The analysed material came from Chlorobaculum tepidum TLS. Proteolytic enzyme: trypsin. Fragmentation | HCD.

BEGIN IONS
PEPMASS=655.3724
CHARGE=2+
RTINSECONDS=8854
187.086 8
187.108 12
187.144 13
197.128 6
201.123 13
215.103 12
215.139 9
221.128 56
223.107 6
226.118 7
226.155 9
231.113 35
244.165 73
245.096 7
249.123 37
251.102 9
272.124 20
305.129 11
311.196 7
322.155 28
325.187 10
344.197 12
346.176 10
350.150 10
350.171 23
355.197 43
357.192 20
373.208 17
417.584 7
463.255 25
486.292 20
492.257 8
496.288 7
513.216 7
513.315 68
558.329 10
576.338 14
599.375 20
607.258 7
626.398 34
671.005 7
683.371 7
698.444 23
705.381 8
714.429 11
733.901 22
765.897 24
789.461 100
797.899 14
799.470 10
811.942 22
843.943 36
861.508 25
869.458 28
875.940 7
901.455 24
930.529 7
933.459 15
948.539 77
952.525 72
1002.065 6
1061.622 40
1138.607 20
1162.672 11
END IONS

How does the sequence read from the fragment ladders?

The precursor has m/z 655.3724 and charge 2+, which gives a neutral mass of 1308.730 Da.

Take water plus a proton (19.018) as the start and read the y series from the C-terminus:
y2 244.165: +225.147 = a gap consistent with K + P
y3 373.208: +129.043 = E
y4 486.292: +113.084 = L/I
y5 599.375: +113.083 = L/I
y6 698.444: +99.069 = V
y7 861.508: +163.064 = Y
y8 948.539: +87.031 = S
y9 1061.622: +113.083 = L/I
y10 1162.672: +101.050 = T
How far from the last y ion to MH+? 147.07 = F

So far the sequence reads FTLSYVLLE<225.147>, with masses in place of the unread parts. I and L are not distinguished.

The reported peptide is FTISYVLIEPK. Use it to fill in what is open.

Gap 225.147 -> PK (225.148)
Total: 1308.733 Da calculated, 1308.730 Da from the precursor.

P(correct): 0.99
Assignments:
m/z 221.13: a2
m/z 226.16: y2-H2O
m/z 231.11: b2-H2O
m/z 244.17: y2
m/z 249.12: b2
m/z 344.20: b3-H2O
m/z 350.17: int. SYV
m/z 355.20: y3-H2O
m/z 373.21: y3
m/z 463.26: int. ISYV
m/z 486.29: y4
m/z 599.38: y5
m/z 698.44: y6
m/z 861.51: y7
m/z 930.53: y8-H2O
m/z 948.54: y8
m/z 1061.62: y9
m/z 1162.67: y10
Looks chimeric with: AVWYYLPQIR (2+, m/z 654.86): b3 357.19, y4 513.32, y5 626.40, y6 789.46, y7 952.53, y8 1138.61